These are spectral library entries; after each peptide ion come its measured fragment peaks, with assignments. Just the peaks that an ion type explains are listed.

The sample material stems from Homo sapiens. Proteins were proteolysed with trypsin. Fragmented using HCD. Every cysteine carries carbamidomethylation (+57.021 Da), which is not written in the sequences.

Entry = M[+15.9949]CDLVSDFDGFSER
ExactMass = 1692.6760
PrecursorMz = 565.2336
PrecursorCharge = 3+
   mass/charge             RA     Annotation
       102.055              3          Imm-E
       112.087              3      Imm-R-NH3
       120.081            100          Imm-F
       158.092              6         y1-NH3
       175.119             25             y1
       203.066              5    internal SD
       217.081              3    internal SE
       235.107             10    internal FS
       263.102              5    internal DF
       308.073             10             b2
       374.166              4         y3-NH3
       391.194             13             y3
       423.099             28             b3
       508.188              5             a4
       536.184             18             b4
       538.262              5             y4
       595.282             32             y5
       635.248              4             b5
       692.295              4         y6-H2O
       710.309             14             y6
       857.381              4             y7
Confidence: firm